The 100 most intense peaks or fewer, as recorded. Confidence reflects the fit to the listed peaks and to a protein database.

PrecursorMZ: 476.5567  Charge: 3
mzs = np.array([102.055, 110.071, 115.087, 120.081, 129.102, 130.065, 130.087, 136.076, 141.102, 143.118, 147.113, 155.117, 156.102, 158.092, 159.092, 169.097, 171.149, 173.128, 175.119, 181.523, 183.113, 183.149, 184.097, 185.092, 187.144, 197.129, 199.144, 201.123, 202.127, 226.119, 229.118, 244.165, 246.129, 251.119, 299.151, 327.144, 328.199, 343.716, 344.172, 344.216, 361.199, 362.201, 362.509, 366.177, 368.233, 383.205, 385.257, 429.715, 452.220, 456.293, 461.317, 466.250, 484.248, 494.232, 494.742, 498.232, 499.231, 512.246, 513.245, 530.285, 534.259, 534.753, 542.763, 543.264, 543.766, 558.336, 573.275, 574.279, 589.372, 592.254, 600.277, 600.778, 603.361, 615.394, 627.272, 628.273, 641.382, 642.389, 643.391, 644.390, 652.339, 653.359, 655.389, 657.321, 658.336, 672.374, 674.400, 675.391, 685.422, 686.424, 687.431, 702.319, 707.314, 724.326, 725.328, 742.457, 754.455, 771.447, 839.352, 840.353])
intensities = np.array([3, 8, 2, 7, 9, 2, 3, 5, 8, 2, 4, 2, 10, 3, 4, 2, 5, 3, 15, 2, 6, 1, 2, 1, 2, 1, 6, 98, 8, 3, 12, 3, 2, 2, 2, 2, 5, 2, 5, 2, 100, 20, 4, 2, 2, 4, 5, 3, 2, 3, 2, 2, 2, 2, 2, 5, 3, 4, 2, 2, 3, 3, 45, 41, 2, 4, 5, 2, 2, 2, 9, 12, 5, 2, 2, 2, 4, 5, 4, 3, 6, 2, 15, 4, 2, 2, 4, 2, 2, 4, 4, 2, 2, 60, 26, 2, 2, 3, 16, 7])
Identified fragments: y1+ 175.119, y2+ 361.199, y4+ 573.275, y5+ 702.319, y6++ 429.715, y7++ 494.232, y8++ 542.763, y9++ 600.277, b2+ 229.118, b10++ 627.272, y1-NH3+ 158.092, y2-NH3+ 344.172, a2+ 201.123, int. PER 383.205, int. DPER 498.232, int. PERE 512.246, int. PEREPD 724.326, imm E 102.055, imm W 159.092, a2+ iso1 202.127, y2+ iso1 362.201, int. DPER iso1 499.231, int. PERE iso1 513.245, y8++ iso1 543.264, y8++ iso2 543.766, y4+ iso1 574.279, y9++ iso1 600.778, int. PEREPD iso1 725.328
Candidate: DIDPEREPDWR, 0.99
Modifications: none | Elemental formula: C61H90N18O22 | Bond coverage: 8 of 10 | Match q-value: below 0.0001 | Organism: Toxoplasma gondii

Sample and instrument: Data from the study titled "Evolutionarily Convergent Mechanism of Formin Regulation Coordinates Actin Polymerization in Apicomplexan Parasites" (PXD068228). The specimen is from Toxoplasma gondii ME49. Sample conditions: strain: ME49; extract: in-gel tryptic digest. Proteins were subjected to digestion with trypsin. Spectra were acquired on Orbitrap Eclipse.